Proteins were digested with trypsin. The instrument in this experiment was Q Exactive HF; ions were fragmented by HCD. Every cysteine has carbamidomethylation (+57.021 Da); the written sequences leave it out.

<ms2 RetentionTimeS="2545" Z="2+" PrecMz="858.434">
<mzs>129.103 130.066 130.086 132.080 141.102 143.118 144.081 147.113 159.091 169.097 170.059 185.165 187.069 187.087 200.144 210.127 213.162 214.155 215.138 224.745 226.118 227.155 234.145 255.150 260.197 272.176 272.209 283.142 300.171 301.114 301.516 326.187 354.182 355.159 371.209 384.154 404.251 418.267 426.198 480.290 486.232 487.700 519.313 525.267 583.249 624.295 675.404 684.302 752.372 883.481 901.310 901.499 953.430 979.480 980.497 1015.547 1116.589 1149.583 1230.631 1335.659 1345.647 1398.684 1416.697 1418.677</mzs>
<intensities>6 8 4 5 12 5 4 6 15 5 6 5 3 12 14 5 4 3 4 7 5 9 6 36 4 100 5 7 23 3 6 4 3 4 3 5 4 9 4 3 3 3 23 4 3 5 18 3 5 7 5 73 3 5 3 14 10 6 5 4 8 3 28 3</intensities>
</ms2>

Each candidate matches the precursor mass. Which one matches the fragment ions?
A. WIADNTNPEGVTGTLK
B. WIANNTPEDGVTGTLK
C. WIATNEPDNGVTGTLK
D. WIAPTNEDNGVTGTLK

A - WIADNTNPEGVTGTLK.

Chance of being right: 99%
Assigned peaks: 129.103 y1-H2O; 130.086 y1-NH3; 147.113 y1; 159.091 W immonium; 187.069 AD internal; 215.138 TL internal; 260.197 y2; 272.176 a2; 300.171 b2; 301.114 ADN internal; 371.209 b3; 418.267 y4; 486.232 b4; 519.313 y5; 583.249 b5-NH3; 675.404 y7; 684.302 b6-NH3; 883.481 y9-H2O; 901.499 y9; 1015.547 y10; 1116.589 y11; 1230.631 y12; 1398.684 y14-H2O; 1416.697 y14
Apparently also in the isolation window: VLPAGEAVDQNAFAVSK (2+, m/z 858.45): 213.162 b2; 234.145 y2; 404.251 y4; 979.480 y9; 1149.583 y11; 1335.659 y13